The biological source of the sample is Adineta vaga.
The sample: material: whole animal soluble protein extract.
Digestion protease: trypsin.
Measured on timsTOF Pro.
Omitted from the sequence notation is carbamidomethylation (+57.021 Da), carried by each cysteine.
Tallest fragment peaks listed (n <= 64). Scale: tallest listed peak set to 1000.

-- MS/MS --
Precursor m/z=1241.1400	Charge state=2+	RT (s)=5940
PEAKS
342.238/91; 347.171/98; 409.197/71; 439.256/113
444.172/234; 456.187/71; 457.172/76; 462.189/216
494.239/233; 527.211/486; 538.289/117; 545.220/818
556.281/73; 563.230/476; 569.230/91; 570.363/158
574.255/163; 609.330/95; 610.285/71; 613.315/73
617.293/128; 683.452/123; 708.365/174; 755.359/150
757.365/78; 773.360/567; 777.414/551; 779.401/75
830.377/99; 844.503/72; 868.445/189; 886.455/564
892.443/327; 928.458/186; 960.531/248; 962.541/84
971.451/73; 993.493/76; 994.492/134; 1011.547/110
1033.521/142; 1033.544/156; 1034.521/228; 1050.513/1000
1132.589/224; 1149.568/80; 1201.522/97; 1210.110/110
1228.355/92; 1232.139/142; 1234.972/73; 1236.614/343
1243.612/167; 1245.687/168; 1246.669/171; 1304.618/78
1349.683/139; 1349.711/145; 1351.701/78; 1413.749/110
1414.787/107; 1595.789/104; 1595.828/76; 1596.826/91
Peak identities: [(538.29, "y4"), (609.33, "y5"), (777.41, "y7"), (892.44, "y8"), (993.49, "y9"), (1050.51, "y10"), (1149.57, "y11"), (1236.61, "y12"), (1349.68, "y13"), (1595.83, "y15"), (462.19, "b5"), (563.23, "b6"), (773.36, "b8"), (886.46, "b9"), (1033.52, "b10"), (1132.59, "b11"), (1245.69, "b12"), (444.17, "b5-H2O"), (545.22, "b6-H2O"), (755.36, "b8-H2O"), (868.45, "b9-H2O"), (1413.75, "b14-H2O"), (1232.14, "precursor-H2O²⁺"), (570.36, "internal PLIFV"), (683.45, "internal PLIFVL"), (1596.83, "y15+i")]
Candidates:
- DSSATTPLIFVLSVGTDPAADLYK - very strong, 99%
Modified residues: none | Chemical formula: C112H177N25O38 | Precursor mass error: -1.3 ppm | Explained intensity: 60% | Cleavages seen: 14 of 23 | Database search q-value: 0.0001 | Stretches of unproven order: D1-T5, P7-L8, P18-A19, D21-K24
Likely interfering peptide: AMLEEAQGPINFTM[Oxidation]LLTLFGDR, charge 2, m/z 1242.12; its peaks: y3 347.17, y4 494.24, b5 574.26, y6 708.37, b8 830.38